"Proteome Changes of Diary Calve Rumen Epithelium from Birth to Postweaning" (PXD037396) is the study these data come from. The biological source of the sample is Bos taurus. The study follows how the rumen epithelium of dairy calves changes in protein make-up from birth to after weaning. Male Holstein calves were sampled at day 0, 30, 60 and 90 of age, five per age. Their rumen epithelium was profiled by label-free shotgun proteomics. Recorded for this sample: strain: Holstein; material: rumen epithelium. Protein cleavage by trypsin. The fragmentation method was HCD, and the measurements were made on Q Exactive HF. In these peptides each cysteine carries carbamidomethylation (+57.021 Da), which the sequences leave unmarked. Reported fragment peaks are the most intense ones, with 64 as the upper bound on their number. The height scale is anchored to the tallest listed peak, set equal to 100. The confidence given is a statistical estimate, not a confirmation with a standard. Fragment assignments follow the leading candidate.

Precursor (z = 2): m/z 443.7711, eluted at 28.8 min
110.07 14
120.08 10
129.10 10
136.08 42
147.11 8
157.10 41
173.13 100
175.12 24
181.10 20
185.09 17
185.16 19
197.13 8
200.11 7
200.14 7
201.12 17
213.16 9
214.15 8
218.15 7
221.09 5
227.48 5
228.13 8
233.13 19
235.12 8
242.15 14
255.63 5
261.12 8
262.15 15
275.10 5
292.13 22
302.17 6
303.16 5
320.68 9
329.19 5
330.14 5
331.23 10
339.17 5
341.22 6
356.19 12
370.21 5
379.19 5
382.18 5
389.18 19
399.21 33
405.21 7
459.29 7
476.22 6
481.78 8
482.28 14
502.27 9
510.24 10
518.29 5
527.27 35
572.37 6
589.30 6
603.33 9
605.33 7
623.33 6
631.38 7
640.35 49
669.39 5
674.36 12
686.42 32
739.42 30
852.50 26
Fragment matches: 129.10 y1-H2O | 147.11 y1 | 173.13 a2 | 200.14 y2-H2O | 201.12 b2 | 218.15 y2 | 331.23 y3 | 341.22 int(LNL) | 459.29 y4 | 572.37 y5 | 669.39 b6 | 686.42 y6
Ranked matches:
  SLNLQLAK (prob. 0.99)
Modifications: none; Explained intensity: 24%; Bond coverage: 6 of 7; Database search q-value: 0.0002; Protein's organism: Bos taurus; Precursor neutral mass: 885.528 Da
Probable second peptide in the scan: SPYQLVLQHSR [z=3] - 175.12 y1 | 185.09 b2 | 262.15 y2 | 399.21 y3 | 476.22 b4 | 527.27 y4 | 589.30 b5 | 640.35 y5 | 739.42 y6 | 852.50 y7